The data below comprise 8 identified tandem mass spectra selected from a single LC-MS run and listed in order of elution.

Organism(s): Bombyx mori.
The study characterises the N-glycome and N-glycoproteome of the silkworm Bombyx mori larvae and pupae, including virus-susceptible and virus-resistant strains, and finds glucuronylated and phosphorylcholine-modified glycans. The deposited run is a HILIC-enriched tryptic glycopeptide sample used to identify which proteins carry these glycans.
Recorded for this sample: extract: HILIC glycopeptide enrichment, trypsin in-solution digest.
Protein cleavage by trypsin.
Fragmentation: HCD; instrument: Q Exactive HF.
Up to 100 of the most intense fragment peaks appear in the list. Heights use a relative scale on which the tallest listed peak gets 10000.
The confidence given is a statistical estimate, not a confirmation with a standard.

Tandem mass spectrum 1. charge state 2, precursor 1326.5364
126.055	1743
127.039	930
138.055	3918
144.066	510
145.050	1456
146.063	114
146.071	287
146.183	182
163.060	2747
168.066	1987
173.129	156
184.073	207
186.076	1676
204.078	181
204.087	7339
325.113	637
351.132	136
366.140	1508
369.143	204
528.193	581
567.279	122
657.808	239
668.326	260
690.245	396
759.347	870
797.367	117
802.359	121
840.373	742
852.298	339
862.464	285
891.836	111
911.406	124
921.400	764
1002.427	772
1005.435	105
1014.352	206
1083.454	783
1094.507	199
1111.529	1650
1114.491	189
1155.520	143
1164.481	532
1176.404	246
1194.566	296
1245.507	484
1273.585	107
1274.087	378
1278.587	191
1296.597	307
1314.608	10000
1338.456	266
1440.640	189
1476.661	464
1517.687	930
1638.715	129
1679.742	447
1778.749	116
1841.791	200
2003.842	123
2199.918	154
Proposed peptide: SIN(+1540.53)ETQEYK
Match probability: 90%
Calculated mass: 2651.0478 Da
Matched intensity: 69%
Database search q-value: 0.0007
Precursor neutral mass: 2651.058 Da
Fragment matches:
| m/z | ion |
|---|---|
| 1314.608 | Y1 |
| 204.087 | oxonium HexNAc |
| 138.055 | oxonium HexNAc fragment |
| 168.066 | oxonium HexNAc-2H2O |
| 186.076 | oxonium HexNAc-H2O |
| 1111.529 | Y0 |
| 366.140 | oxonium HexHexNAc |
| 1517.687 | Y2 |
| 759.347 | Y2++ |
| 1002.427 | Y5++ |
| 921.400 | Y4++ |
| 840.373 | Y3++ |
| 528.193 | oxonium Hex2HexNAc |
| 144.066 | oxonium HexNAc fragment |
| 1679.742 | Y3 |
| 668.326 | y(5) |
| 657.808 | Y1++ |
| 1841.791 | Y4 |
| 173.129 | a(2) |
| 911.406 | y(7) |
| 2003.842 | Y5 |
| 567.279 | y(4) |
| 802.359 | b(7) |
| 797.367 | y(6) |

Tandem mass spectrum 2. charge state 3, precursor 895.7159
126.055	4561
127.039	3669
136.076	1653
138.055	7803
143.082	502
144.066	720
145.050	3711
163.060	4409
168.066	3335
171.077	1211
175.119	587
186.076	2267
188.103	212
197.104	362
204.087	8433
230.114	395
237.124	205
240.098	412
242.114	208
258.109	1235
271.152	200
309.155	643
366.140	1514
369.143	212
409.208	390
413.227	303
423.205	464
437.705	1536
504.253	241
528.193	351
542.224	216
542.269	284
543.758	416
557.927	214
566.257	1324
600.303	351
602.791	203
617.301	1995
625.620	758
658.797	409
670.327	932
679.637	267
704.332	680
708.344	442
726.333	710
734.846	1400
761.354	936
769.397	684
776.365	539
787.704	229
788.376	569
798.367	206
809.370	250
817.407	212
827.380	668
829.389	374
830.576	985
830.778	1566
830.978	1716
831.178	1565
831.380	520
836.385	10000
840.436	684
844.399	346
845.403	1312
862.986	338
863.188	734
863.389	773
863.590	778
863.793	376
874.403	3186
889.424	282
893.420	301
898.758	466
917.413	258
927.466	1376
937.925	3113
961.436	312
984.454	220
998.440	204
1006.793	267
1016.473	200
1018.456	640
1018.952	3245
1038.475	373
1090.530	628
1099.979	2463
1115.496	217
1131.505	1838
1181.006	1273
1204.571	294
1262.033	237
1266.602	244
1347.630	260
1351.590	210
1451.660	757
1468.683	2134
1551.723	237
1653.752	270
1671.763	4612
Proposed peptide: YTNYSAVQETHR carrying about 1216 Da of N-glycan of unsettled composition
Match probability: 90%
Precursor neutral mass: 2684.126 Da
Fragment matches:
| m/z | ion |
|---|---|
| 836.385 | Y1++ |
| 204.087 | oxonium HexNAc |
| 138.055 | oxonium HexNAc fragment |
| 1671.763 | Y1 |
| 168.066 | oxonium HexNAc-2H2O |
| 1018.952 | Y3++ |
| 937.925 | Y2++ |
| 1099.979 | Y4++ |
| 186.076 | oxonium HexNAc-H2O |
| 1468.683 | Y0 |
| 136.076 | imm(Y) |
| 366.140 | oxonium HexHexNAc |
| 734.846 | Y0++ |
| 927.466 | y(8) |
| 1181.006 | Y5++ |
| 258.109 | internal QE |
| 670.327 | y(5) |
| 625.620 | Y2+++ |
| 144.066 | oxonium HexNAc fragment |
| 840.436 | y(7) |
| 769.397 | y(6) |
| 1090.530 | y(9) |
| 175.119 | y(1) |
| 240.098 | internal QE-H2O |
| 230.114 | internal QE-CO |
| 528.193 | oxonium Hex2HexNAc |
| 413.227 | y(3) |
| 1204.571 | y(10) |
| 542.269 | y(4) |
| 679.637 | Y3+++ |
| 542.224 | b(4) |
| 557.927 | Y1+++ |
| 237.124 | a(2) |
| 602.791 | y(10)++ |

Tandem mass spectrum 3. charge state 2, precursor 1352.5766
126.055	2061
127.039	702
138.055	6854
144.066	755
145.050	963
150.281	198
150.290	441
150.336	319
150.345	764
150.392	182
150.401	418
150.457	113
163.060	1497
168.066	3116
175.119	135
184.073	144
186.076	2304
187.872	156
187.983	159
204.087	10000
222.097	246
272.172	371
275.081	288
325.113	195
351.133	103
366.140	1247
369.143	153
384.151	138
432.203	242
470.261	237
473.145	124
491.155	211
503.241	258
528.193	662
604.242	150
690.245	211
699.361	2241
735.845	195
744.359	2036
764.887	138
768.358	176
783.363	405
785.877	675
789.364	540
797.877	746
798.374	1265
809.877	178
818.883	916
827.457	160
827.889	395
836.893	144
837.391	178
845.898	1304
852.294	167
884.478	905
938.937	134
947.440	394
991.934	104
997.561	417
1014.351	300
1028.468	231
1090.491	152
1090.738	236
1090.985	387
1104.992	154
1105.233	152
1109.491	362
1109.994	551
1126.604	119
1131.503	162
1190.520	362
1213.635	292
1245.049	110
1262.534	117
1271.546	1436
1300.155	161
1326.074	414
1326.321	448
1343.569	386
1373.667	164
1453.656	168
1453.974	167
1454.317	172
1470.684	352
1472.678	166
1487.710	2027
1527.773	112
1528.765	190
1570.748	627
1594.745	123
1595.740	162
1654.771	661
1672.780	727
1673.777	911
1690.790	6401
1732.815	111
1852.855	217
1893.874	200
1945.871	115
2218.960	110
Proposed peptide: N(+1216.42)C(+57.02)SEIGKPVAC(+57.02)PR
Match probability: 90%
Calculated mass: 2703.1249 Da
Matched intensity: 65%
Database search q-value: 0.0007
Precursor neutral mass: 2703.139 Da
Fragment matches:
| m/z | ion |
|---|---|
| 204.087 | oxonium HexNAc |
| 138.055 | oxonium HexNAc fragment |
| 1690.790 | Y1 |
| 168.066 | oxonium HexNAc-2H2O |
| 186.076 | oxonium HexNAc-H2O |
| 699.361 | y(6) |
| 744.359 | Y0++ |
| 1487.710 | Y0 |
| 845.898 | Y1++ |
| 366.140 | oxonium HexHexNAc |
| 884.478 | y(8) |
| 144.066 | oxonium HexNAc fragment |
| 528.193 | oxonium Hex2HexNAc |
| 1109.994 | Y4++ iso1 |
| 789.364 | b(7) |
| 997.561 | y(9) |
| 947.440 | Y2++ |
| 272.172 | y(2) |
| 1190.520 | Y5++ |
| 1109.491 | Y4++ |
| 1213.635 | y(11) |
| 275.081 | b(2) |
| 503.241 | y(4) |
| 432.203 | y(3) |
| 1028.468 | Y3++ |
| 491.155 | b(4) |
| 1893.874 | Y2 |
| 1373.667 | y(12) |
| 827.457 | y(7) |
| 604.242 | b(5) |
| 175.119 | y(1) |
| 473.145 | b(4)-H2O |
| 1126.604 | y(10) |

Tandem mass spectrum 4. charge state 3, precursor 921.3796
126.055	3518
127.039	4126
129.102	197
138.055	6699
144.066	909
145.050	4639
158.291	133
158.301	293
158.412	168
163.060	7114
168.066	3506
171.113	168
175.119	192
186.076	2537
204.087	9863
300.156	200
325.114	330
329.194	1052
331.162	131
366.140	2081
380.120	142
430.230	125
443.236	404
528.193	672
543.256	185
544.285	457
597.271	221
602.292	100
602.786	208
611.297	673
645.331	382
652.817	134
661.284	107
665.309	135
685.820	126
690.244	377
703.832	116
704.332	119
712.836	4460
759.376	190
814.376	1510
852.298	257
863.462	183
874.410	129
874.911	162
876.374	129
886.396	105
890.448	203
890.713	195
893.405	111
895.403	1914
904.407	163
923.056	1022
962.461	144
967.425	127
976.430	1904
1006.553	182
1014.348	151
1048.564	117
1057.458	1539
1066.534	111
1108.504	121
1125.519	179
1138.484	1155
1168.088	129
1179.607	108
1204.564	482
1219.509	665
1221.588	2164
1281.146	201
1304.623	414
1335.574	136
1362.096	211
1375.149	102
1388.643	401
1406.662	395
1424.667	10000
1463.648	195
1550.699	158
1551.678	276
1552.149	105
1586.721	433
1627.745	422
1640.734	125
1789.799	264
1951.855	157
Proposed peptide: LGEYN(+1540.53)TTNPGR
Match probability: 90%
Calculated mass: 2761.1071 Da
Matched intensity: 64%
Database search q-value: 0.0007
Precursor neutral mass: 2761.117 Da
Fragment matches:
| m/z | ion |
|---|---|
| 1424.667 | Y1 |
| 204.087 | oxonium HexNAc |
| 138.055 | oxonium HexNAc fragment |
| 712.836 | Y1++ |
| 168.066 | oxonium HexNAc-2H2O |
| 186.076 | oxonium HexNAc-H2O |
| 1221.588 | Y0 |
| 366.140 | oxonium HexHexNAc |
| 895.403 | Y3++ |
| 976.430 | Y4++ |
| 1057.458 | Y5++ |
| 814.376 | Y2++ |
| 329.194 | y(3) |
| 144.066 | oxonium HexNAc fragment |
| 611.297 | Y0++ |
| 528.193 | oxonium Hex2HexNAc |
| 544.285 | y(5) |
| 1627.745 | Y2 |
| 443.236 | y(4) |
| 645.331 | y(6) |
| 1789.799 | Y3 |
| 597.271 | Y3+++ |
| 300.156 | b(3) |
| 175.119 | y(1) |
| 759.376 | y(7) |
| 543.256 | Y2+++ |
| 171.113 | b(2) |
| 1951.855 | Y4 |
| 876.374 | b(8)-NH3 |
| 1108.504 | y(10) |
| 893.405 | b(8) |
| 661.284 | b(6)-NH3 |

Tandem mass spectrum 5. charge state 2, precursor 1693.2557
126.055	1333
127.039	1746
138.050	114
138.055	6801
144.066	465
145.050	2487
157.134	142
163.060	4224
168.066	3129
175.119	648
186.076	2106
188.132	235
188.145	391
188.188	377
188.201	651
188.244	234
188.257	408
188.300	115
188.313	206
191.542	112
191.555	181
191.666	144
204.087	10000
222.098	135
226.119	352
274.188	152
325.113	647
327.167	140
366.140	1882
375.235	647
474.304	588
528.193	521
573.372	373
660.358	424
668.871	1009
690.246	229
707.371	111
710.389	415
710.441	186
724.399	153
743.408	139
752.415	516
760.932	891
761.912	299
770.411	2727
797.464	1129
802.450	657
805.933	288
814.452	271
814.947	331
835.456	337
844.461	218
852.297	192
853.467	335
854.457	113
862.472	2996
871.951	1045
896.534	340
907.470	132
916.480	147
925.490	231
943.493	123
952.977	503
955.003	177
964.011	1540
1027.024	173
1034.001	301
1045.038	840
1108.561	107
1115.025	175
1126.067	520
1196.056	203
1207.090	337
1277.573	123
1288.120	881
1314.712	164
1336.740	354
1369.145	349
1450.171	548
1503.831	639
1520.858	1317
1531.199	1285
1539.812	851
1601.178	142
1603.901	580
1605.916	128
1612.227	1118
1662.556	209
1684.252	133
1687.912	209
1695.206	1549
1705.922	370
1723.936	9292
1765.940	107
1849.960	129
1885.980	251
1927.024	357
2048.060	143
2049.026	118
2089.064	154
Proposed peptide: IAPQTN(+1864.63)VSHVVTVR
Match probability: 90%
Calculated mass: 3384.4812 Da
Matched intensity: 59%
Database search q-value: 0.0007
Precursor neutral mass: 3384.497 Da
Fragment matches:
| m/z | ion |
|---|---|
| 204.087 | oxonium HexNAc |
| 1723.936 | Y1 |
| 138.055 | oxonium HexNAc fragment |
| 168.066 | oxonium HexNAc-2H2O |
| 862.472 | Y1++ |
| 186.076 | oxonium HexNAc-H2O |
| 366.140 | oxonium HexHexNAc |
| 964.011 | Y2++ |
| 1520.858 | Y0 |
| 797.464 | y(7) |
| 668.871 | y(12)++ |
| 760.932 | Y0++ |
| 1045.038 | Y3++ |
| 175.119 | y(1) |
| 375.235 | y(3) |
| 474.304 | y(4) |
| 528.193 | oxonium Hex2HexNAc |
| 1126.067 | Y4++ |
| 144.066 | oxonium HexNAc fragment |
| 660.358 | y(12)-NH3++ |
| 573.372 | y(5) |
| 1927.024 | Y2 |
| 1336.740 | y(12) |
| 226.119 | internal PQ |
| 896.534 | y(8) |
| 1207.090 | Y5++ |
| 2089.064 | Y3 |
| 724.399 | b(7) |
| 274.188 | y(2) |
| 157.134 | a(2) |
| 327.167 | internal PQT |
| 707.371 | b(7)-NH3 |

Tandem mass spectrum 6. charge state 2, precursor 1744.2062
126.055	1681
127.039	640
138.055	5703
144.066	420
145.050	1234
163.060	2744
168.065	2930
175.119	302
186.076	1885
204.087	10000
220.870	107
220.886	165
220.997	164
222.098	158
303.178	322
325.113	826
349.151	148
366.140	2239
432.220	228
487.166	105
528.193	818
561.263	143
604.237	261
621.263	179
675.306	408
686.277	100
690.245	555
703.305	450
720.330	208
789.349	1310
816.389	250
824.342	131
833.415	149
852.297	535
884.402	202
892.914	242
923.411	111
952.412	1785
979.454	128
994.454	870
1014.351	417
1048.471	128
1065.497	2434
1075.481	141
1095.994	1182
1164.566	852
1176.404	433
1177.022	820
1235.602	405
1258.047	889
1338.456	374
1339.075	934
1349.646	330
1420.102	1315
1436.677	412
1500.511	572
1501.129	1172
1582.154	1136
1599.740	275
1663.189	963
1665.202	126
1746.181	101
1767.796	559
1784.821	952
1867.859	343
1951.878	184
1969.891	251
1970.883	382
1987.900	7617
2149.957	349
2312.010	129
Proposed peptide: AN(+1702.58)YSNAVLYNNEEQR
Match probability: 90%
Calculated mass: 3486.3939 Da
Matched intensity: 73%
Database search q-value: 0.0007
Precursor neutral mass: 3486.398 Da
Fragment matches:
| m/z | ion |
|---|---|
| 204.087 | oxonium HexNAc |
| 1987.900 | Y1 |
| 138.055 | oxonium HexNAc fragment |
| 168.065 | oxonium HexNAc-2H2O |
| 1065.497 | y(8) |
| 366.140 | oxonium HexHexNAc |
| 186.076 | oxonium HexNAc-H2O |
| 952.412 | y(7) |
| 789.349 | y(6) |
| 1095.994 | Y2++ |
| 1784.821 | Y0 |
| 1339.075 | Y5++ |
| 1258.047 | Y4++ |
| 994.454 | Y1++ |
| 1164.566 | y(9) |
| 1177.022 | Y3++ |
| 528.193 | oxonium Hex2HexNAc |
| 703.305 | b(7)-NH3 |
| 144.066 | oxonium HexNAc fragment |
| 1436.677 | y(12) |
| 675.306 | y(5) |
| 1235.602 | y(10) |
| 1349.646 | y(11) |
| 303.178 | y(2) |
| 175.119 | y(1) |
| 1599.740 | y(13) |
| 604.237 | b(6)-NH3 |
| 816.389 | b(8)-NH3 |
| 892.914 | Y0++ |
| 432.220 | y(3) |
| 720.330 | b(7) |
| 621.263 | b(6) |
| 833.415 | b(8) |
| 349.151 | b(3) |
| 561.263 | y(4) |
| 979.454 | b(9)-NH3 |
| 1048.471 | y(8)-NH3 |

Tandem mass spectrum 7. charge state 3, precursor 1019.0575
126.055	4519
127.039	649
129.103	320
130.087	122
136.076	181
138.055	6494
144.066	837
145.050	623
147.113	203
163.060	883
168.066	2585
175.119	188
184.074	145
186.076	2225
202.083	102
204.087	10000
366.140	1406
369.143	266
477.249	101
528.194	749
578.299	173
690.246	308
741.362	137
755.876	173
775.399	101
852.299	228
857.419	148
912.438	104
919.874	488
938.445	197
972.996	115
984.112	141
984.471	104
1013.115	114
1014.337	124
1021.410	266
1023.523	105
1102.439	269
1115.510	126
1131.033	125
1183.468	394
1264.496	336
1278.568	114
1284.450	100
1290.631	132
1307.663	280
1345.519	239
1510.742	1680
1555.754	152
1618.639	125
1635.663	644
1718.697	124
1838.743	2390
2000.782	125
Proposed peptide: SNEDDYGN(+1419.50)YTC(+57.02)GLK
Match probability: 90%
Calculated mass: 3054.1541 Da
Matched intensity: 71%
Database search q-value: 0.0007
Precursor neutral mass: 3054.151 Da
Fragment matches:
| m/z | ion |
|---|---|
| 204.087 | oxonium HexNAc |
| 138.055 | oxonium HexNAc fragment |
| 168.066 | oxonium HexNAc-2H2O |
| 1838.743 | Y1 |
| 186.076 | oxonium HexNAc-H2O |
| 366.140 | oxonium HexHexNAc |
| 144.066 | oxonium HexNAc fragment |
| 528.194 | oxonium Hex2HexNAc |
| 1635.663 | Y0 |
| 919.874 | Y1++ |
| 1183.468 | Y4++ |
| 1264.496 | Y5++ |
| 129.103 | y(1)-H2O |
| 1102.439 | Y3++ |
| 1021.410 | Y2++ |
| 147.113 | y(1) |
| 136.076 | imm(Y) |
| 578.299 | y(5) |
| 184.074 | b(2)-H2O |
| 741.362 | y(6) |
| 130.087 | y(1)-NH3 |
| 202.083 | b(2) |
| 477.249 | y(4) |

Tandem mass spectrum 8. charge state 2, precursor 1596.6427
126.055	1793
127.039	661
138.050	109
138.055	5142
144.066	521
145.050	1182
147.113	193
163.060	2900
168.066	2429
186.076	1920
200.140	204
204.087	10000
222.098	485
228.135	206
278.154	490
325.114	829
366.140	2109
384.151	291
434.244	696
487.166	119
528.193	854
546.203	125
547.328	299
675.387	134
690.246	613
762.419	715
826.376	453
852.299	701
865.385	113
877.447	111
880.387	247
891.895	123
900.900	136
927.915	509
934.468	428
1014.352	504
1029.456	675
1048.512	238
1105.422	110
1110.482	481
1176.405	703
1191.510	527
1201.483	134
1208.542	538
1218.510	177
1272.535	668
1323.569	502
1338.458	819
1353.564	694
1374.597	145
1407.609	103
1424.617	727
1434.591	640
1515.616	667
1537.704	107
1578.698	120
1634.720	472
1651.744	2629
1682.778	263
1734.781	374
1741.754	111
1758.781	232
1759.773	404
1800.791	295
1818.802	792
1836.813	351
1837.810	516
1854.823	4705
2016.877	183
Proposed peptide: N(+1540.53)LTDC(+57.02)NGDSQIGVMK
Match probability: 90%
Calculated mass: 3191.2627 Da
Matched intensity: 68%
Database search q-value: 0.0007
Precursor neutral mass: 3191.271 Da
Fragment matches:
| m/z | ion |
|---|---|
| 204.087 | oxonium HexNAc |
| 138.055 | oxonium HexNAc fragment |
| 1854.823 | Y1 |
| 1651.744 | Y0 |
| 168.066 | oxonium HexNAc-2H2O |
| 366.140 | oxonium HexHexNAc |
| 186.076 | oxonium HexNAc-H2O |
| 528.193 | oxonium Hex2HexNAc |
| 1424.617 | y(13) |
| 762.419 | y(7) |
| 434.244 | y(4) |
| 1029.456 | Y2++ |
| 1272.535 | Y5++ |
| 1208.542 | y(11) |
| 1191.510 | y(11)-NH3 |
| 144.066 | oxonium HexNAc fragment |
| 927.915 | Y1++ |
| 1323.569 | y(12) |
| 278.154 | y(2) |
| 1110.482 | Y3++ |
| 826.376 | Y0++ |
| 934.468 | y(9) |
| 547.328 | y(5) |
| 1048.512 | y(10) |
| 228.135 | b(2) |
| 200.140 | a(2) |
| 147.113 | y(1) |
| 1218.510 | b(11) |
| 1374.597 | b(13) |
| 1201.483 | b(11)-NH3 |
| 675.387 | y(6) |
| 877.447 | y(8) |
| 1105.422 | b(10) |
| 1537.704 | y(14) |